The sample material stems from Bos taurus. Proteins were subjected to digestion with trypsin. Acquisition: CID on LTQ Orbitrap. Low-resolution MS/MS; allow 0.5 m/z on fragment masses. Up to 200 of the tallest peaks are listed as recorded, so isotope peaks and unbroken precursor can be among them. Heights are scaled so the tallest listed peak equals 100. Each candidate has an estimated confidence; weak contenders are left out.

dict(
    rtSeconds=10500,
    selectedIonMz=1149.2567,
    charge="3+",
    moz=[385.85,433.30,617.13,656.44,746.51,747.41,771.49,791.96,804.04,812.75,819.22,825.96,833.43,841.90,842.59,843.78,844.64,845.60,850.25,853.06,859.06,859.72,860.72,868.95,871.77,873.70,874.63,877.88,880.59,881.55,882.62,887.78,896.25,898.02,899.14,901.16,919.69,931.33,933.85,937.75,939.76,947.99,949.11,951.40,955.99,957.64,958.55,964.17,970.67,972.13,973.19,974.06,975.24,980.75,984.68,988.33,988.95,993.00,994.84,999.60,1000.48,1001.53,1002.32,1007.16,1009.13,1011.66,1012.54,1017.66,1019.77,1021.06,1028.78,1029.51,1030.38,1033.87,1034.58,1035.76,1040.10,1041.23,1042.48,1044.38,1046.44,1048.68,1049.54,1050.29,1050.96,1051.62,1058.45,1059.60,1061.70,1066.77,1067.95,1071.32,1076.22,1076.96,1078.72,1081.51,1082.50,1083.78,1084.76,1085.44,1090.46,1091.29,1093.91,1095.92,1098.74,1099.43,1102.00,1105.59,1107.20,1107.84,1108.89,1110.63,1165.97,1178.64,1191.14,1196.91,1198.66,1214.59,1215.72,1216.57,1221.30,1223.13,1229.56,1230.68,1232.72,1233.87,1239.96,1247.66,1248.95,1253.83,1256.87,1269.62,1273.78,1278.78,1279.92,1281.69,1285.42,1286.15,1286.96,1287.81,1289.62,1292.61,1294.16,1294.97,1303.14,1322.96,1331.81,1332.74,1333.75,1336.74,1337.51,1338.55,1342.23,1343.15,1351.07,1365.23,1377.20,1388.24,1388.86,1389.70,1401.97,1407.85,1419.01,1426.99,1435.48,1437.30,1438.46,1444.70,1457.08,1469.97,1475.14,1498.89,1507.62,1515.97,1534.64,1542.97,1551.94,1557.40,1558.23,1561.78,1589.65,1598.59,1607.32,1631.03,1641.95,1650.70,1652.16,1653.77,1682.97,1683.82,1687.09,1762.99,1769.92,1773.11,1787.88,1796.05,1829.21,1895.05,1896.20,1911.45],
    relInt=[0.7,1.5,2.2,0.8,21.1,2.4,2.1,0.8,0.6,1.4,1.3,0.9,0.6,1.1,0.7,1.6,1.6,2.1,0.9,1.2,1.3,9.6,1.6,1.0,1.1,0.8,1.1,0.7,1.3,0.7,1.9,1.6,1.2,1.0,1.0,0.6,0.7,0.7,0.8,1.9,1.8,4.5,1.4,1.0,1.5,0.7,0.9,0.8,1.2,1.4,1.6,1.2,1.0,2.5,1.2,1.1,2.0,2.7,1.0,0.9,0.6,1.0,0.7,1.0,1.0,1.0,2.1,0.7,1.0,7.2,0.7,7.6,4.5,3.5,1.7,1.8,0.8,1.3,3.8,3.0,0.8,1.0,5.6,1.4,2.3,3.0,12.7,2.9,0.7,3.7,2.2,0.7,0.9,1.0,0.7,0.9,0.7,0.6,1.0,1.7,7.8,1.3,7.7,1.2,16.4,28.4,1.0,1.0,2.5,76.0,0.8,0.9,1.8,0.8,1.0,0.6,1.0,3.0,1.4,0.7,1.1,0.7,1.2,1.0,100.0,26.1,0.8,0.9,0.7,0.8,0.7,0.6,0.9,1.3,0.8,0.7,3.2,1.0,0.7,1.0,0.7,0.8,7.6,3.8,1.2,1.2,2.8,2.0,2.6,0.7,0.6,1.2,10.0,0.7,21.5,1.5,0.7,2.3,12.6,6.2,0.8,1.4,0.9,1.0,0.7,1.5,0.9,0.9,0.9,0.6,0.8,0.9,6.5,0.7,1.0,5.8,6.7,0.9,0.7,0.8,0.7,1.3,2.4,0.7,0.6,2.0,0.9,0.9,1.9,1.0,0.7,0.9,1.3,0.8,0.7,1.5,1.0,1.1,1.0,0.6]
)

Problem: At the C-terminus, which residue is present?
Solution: That is lysine (K).

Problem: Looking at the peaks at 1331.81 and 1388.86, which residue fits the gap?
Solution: Peak-to-peak difference 57.05; matches glycine (G), residue mass 57.02.

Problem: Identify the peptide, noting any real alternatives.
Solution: SAIRDNNPVVVLENELMYGVPFELPSEAQSK, 99%

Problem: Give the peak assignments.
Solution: 617.13 -> y11(2+); 746.51 -> y7; 747.41 -> y7 13C; 771.49 -> b7; 859.72 -> y8; 860.72 -> y8 13C; 947.99 -> b17(2+); 1029.51 -> b18(2+); 1058.45 -> b19(2+); 1066.77 -> b10; 1067.95 -> b10 13C; 1098.74 -> b20-H2O(2+); 1107.84 -> b20(2+); 1232.72 -> y11; 1233.87 -> y11 13C; 1285.42 -> b23-H2O(2+); 1294.16 -> b23(2+); 1331.81 -> y12; 1332.74 -> y12 13C; 1351.07 -> b24(2+); 1388.86 -> y13; 1389.70 -> y13 13C; 1507.62 -> b27(2+); 1542.97 -> b28(2+); 1551.94 -> y14; 1650.70 -> b30(2+)

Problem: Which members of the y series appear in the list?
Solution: y7, y8, y11, y12, y13 and y14.

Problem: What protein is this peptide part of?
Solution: Pyruvate dehydrogenase E1 component subunit beta, mitochondrial (PDHB, P11966), residues 189 to 219.

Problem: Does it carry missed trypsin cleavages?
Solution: 1 in total, after R4.